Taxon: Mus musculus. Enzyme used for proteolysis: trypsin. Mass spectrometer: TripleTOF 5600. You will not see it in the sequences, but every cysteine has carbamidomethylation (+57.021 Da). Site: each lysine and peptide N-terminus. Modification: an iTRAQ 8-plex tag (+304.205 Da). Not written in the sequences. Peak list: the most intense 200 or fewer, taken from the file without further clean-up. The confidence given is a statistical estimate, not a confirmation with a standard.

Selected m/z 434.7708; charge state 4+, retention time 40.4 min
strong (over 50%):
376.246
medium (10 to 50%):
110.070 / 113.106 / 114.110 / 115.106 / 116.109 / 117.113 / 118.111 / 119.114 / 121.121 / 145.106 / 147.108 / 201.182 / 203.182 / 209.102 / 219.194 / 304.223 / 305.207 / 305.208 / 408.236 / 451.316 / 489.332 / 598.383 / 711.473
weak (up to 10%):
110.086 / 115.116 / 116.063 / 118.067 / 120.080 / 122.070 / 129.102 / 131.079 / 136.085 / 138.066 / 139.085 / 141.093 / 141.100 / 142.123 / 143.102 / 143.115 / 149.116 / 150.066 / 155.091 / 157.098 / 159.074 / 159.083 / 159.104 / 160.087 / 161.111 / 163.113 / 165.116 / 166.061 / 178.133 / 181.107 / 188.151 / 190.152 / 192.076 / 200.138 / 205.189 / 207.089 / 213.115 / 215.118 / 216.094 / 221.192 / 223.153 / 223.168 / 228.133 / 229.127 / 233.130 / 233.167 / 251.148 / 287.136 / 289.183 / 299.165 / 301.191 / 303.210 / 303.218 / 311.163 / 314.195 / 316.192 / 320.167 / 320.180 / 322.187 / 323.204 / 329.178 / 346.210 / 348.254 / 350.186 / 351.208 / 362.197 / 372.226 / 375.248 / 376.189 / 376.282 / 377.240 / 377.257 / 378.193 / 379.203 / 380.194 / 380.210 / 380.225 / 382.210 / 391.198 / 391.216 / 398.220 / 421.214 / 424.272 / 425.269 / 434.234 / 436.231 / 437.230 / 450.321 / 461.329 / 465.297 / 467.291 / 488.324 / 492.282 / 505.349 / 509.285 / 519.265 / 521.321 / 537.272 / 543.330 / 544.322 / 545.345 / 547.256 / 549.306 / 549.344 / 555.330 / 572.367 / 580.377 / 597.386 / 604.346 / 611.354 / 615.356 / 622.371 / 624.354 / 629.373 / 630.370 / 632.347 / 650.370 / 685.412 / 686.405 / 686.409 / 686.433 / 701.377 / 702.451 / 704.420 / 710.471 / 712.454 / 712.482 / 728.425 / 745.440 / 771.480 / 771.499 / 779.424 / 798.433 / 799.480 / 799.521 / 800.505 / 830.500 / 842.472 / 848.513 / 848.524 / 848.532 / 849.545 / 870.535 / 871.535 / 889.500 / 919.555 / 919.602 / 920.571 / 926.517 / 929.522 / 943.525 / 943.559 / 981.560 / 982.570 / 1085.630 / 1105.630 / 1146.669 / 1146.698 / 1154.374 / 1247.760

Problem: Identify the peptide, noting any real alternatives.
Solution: ALTGGIAHLFK (prob. 0.99)

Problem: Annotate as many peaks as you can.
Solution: 451.32 [y(1)] | 598.38 [y(2)] | 711.47 [y(3)] | 848.53 [y(4)] | 919.56 [y(5)] | 545.35 [y(7)(2+)] | 1146.70 [y(8)] | 1247.76 [y(9)] | 376.25 [b(1)] | 489.33 [b(2)] | 704.42 [b(5)] | 580.38 [y(2)-H2O] | 615.36 [y(9)-H2O(2+)] | 572.37 [b(3)-H2O] | 686.41 [b(5)-H2O] | 799.48 [b(6)-H2O] | 870.54 [b(7)-H2O] | 348.25 [a(1)] | 461.33 [a(2)] | 228.13 [internal GGI] | 322.19 [internal IAH] | 329.18 [internal LTGG] | 398.22 [internal HLF] | 110.07 [imm. H] | 113.11 [reporter ion] | 114.11 [reporter ion] | 115.11 [reporter ion] | 115.12 [reporter ion] | 116.11 [reporter ion] | 117.11 [reporter ion] | 118.11 [reporter ion] | 119.11 [reporter ion] | 121.12 [reporter ion] | 712.48 [y(3) 13C] | 871.54 [b(7)-H2O 13C]

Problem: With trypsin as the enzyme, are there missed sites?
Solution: No missed sites.

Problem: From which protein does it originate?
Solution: Dihydrolipoyl dehydrogenase, mitochondrial (Dld, O08749), residues 133 to 143.

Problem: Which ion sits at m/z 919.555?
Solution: m/z 919.555 is assigned as y(5), that is, the last 5 residues (AHLFK), charge 1+.